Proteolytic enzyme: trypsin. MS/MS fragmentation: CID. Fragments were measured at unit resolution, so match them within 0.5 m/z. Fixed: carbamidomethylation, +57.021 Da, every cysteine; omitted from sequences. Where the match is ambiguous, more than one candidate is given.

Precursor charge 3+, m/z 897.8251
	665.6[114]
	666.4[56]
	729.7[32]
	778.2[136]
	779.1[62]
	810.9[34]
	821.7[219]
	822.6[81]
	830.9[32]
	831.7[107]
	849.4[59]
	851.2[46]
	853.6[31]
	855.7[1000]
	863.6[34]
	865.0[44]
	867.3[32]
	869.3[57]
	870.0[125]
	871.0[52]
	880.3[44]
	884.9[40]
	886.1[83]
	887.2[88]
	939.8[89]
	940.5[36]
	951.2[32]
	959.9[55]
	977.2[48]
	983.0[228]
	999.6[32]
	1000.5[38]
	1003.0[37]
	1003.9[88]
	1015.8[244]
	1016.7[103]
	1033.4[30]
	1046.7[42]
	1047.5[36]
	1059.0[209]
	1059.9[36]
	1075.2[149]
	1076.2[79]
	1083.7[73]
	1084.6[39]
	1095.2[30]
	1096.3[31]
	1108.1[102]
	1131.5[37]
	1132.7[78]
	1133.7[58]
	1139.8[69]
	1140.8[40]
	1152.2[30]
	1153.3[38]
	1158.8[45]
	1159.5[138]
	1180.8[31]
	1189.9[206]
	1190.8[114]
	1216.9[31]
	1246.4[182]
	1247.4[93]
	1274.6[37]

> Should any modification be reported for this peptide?
Negative.

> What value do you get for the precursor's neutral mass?
Taking the proton mass 1.00728 off the m/z and then multiplying by 3 gives 2690.453 Da.

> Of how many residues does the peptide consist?
26 residues in total.

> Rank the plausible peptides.
VTLNDGSSLYSPKPPSSGAILSFILK
Est. probability: 0.99
Other candidates: none in contention

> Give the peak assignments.
ion	m/z
y13^2	665.6
y15^2	778.2
y16^2	821.7
y20^2	1046.7
y21^2	1075.2
y22^2	1132.7
y23^2	1189.9
y24^2	1246.4

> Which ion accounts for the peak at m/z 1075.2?
That's y21^2 at m/z 1075.2, in other words the last 21 residues (GSSLYSPKPPSSGAILSFILK), charge 2+.

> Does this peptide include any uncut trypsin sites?
The peptide contains none.

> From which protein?
Gamma-glutamyltranspeptidase 1 (A0A8W8LAC5), residues 311 to 336.

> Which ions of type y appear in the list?
y13, y15, y16, y20, y21, y22, y23 and y24.